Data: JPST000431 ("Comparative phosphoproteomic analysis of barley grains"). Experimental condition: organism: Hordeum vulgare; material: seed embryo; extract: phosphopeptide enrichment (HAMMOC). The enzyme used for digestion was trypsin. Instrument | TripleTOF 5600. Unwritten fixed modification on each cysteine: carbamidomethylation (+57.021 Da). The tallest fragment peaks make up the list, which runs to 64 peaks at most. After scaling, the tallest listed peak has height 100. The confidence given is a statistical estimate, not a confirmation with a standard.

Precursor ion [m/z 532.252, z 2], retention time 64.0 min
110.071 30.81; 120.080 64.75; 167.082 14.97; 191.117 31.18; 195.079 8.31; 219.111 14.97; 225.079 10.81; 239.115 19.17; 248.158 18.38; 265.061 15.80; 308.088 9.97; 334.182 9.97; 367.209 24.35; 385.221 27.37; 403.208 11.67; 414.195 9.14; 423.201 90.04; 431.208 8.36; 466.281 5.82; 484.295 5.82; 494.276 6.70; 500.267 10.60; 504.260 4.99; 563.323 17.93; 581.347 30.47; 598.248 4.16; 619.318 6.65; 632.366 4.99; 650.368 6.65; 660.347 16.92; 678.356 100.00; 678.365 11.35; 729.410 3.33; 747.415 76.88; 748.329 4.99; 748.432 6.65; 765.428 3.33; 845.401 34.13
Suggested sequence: FAPS(ph)PVHTK
Match confidence: 0.99
Other possibilities: none close
Modifications: phosphorylation on S4
Bonds covered: 6 of 8
Residues the ladder does not order: F1-A2, T8-K9
Peak identities: 248.158 is y2, 385.221 is y3, 484.295 is y4, 581.347 is y5, 748.329 is y6, 845.401 is y7, 423.201 is y7++, 219.111 is b2, 367.209 is y3-H2O, 466.281 is y4-H2O, 563.323 is y5-H2O, 650.368 is y6-H3PO4, 747.415 is y7-H3PO4, 414.195 is y7-H2O++, 191.117 is a2, 239.115 is HT internal, 265.061 is PS(ph) internal, 110.071 is imm. H, 120.080 is imm. F